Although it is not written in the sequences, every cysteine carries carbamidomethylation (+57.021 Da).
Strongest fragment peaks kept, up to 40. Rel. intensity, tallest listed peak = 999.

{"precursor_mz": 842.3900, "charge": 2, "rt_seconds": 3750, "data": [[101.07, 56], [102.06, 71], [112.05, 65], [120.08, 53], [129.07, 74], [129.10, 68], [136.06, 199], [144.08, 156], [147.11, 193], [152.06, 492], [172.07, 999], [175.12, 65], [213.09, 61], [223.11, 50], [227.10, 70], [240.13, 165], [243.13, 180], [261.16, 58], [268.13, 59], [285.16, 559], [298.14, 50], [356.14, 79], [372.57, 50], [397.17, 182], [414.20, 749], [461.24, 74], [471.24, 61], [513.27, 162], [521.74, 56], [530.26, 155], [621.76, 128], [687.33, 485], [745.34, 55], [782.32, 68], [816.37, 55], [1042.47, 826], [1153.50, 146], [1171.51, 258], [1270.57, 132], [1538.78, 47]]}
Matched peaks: 147.11 = y1 +K, 261.16 = y2 +N, 461.24 = y4 +AE, 687.33 = y6 +PE, 816.37 = y7 +E, 1042.47 = y9 +PE, 521.74 = y9(2+), 1171.51 = y10 +E, 1270.57 = y11 +V, 172.07 = b1 +[+43.0058]-Q, 285.16 = b2 +L, 414.20 = b3 +E, 513.27 = b4 +V, 129.10 = y1-H2O, 1153.50 = y10-H2O, 268.13 = b2-NH3, 397.17 = b3-NH3, 144.08 = a1, 227.10 = EP internal, 243.13 = LE internal, 298.14 = PEA internal, 356.14 = EPE internal, 471.24 = LEVE internal, 101.07 = imm Q, 102.06 = imm E
What it could be:
#1 [+43.0058]-QLEVEPEEPEAENK [confident]
PTMs: carbamylation on the N-terminus
Precursor error: +1.1 ppm
Share of listed intensity explained: 77%
Cleavages seen: 10 of 13
Source protein: Lon protease homolog, mitochondrial (LONP1, P36776)
Residues: 219-232
Stretches of unproven order: P6-E7, P9-E10, A11-E12

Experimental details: The sample originates from Homo sapiens. Sample details: method: Q Exactive. Digest: trypsin. Fragmentation technique: HCD.